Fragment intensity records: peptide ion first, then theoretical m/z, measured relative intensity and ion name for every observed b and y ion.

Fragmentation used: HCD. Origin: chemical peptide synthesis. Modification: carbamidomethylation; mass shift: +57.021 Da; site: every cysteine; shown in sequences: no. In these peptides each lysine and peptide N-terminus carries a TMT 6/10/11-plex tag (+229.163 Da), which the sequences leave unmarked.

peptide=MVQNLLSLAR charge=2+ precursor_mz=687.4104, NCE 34
175.1190	100	y1
246.1561	10	y2
359.2401	8	y3
361.2107	93	b1
446.2722	19	y4
460.2791	51	b2
559.3562	17	y5
588.3377	36	b3
702.3806	81	b4
786.4832	30	y7
815.4647	75	b5
914.5418	60	y8
928.5488	46	b6
1013.6102	90	y9
1015.5807	45	b7
1128.6648	12	b8
1199.7019	33	b9

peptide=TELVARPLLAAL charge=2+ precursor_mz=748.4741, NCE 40
132.1019	31	y1
203.1390	26	y2
331.2179	37	b1
450.2792	40	b6++
460.2605	66	b2
573.3445	100	b3
597.3970	17	y6
611.8896	34	b9++
647.4082	46	b10++
672.4130	94	b4
682.9268	37	b11++
743.4501	54	b5
824.5353	31	y8
899.5512	20	b6
923.6036	31	y9
1036.6877	40	y10
1165.7303	26	y11

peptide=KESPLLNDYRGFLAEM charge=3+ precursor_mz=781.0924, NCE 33
150.0583	19	y1
358.7390	31	b2++
402.2550	44	b3++
507.3234	50	b5++
563.8654	31	b6++
620.8869	12	b7++
678.4004	100	b8++
803.5027	6	b3
940.0275	6	b12++
986.4764	50	y8
996.5696	12	b13++
1032.0881	19	b14++
1096.6094	12	b15++
1215.5463	12	y10
1328.6304	6	y11

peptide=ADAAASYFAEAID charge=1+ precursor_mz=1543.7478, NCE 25
301.2073	4	b1
416.2343	29	b2
487.2714	12	b3
558.3085	19	b4
629.3456	37	b5
716.3776	30	b6
879.4410	43	b7
1026.5094	58	b8
1097.5465	56	b9
1226.5891	81	b10
1297.6262	100	b11
1410.7102	91	b12

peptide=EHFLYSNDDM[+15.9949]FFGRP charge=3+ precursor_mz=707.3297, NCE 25
116.0706	13	y1
322.1737	86	b3++
329.1932	26	y3
378.7157	100	b4++
460.2474	41	b5++
476.2616	23	y4
496.2717	37	b2
503.7634	20	b6++
560.7849	14	b7++
618.2983	39	b8++
623.3300	29	y5
643.3401	30	b3
675.8118	12	b9++
682.7824	11	y11++
749.3295	38	b10++
756.4242	50	b4
770.3654	11	y6
822.8637	18	b11++
885.3923	15	y7
896.3979	10	b12++
919.4875	13	b5
1000.4193	19	y8
1114.4623	22	y9
1201.4943	38	y10
1364.5576	13	y11